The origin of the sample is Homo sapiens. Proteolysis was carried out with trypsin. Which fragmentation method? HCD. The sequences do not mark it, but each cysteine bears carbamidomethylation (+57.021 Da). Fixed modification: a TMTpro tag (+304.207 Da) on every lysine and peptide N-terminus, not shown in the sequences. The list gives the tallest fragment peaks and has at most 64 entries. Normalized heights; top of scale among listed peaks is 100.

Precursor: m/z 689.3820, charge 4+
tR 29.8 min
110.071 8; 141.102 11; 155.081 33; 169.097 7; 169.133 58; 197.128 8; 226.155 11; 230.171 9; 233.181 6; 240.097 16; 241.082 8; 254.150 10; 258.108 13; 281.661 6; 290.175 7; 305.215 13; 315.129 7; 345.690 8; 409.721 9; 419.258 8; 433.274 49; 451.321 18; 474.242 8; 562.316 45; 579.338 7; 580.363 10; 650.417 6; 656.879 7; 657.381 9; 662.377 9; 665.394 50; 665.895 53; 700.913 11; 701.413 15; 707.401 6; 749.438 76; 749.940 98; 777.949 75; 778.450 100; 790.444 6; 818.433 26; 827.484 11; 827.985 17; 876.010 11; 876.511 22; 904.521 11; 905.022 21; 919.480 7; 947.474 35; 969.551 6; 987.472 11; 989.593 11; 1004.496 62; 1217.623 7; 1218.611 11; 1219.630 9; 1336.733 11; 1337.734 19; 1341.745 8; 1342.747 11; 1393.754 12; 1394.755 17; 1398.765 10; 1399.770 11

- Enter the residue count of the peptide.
  A total of 20 residues.

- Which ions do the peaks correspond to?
  451.32 = y1 | 580.36 = y2 | 989.59 = y6 | 665.39 = y9^2 | 700.91 = y10^2 | 749.44 = y11^2 | 777.95 = y12^2 | 827.48 = y13^2 | 876.01 = y14^2 | 904.52 = y15^2 | 433.27 = b1 | 562.32 = b2 | 818.43 = b4 | 947.47 = b5 | 1004.50 = b6 | 656.88 = y9-17^2 | 987.47 = b6-17 | 662.38 = a3 | 919.48 = a5 | 141.10 = int(PA-28) | 155.08 = int(GP) | 169.10 = int(PA) | 169.13 = int(PV-28) | 197.13 = int(PV) | 240.10 = int(EQ-18) | 254.15 = int(GPV) | 258.11 = int(EQ) | 315.13 = int(QEG) | 305.22 = cleaved tag | 657.38 = y9-17^2 isotope | 665.90 = y9^2 isotope | 701.41 = y10^2 isotope | 749.94 = y11^2 isotope | 778.45 = y12^2 isotope | 827.99 = y13^2 isotope | 876.51 = y14^2 isotope | 905.02 = y15^2 isotope

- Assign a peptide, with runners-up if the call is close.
  QEQQEGPVGPAPSRPALQEK
Certainty: almost certain
Runners-up: none

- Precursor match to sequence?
  We calculate m/z 689.3812, so the error is +1.1 ppm.

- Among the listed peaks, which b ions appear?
  b1, b2, b4, b5 and b6.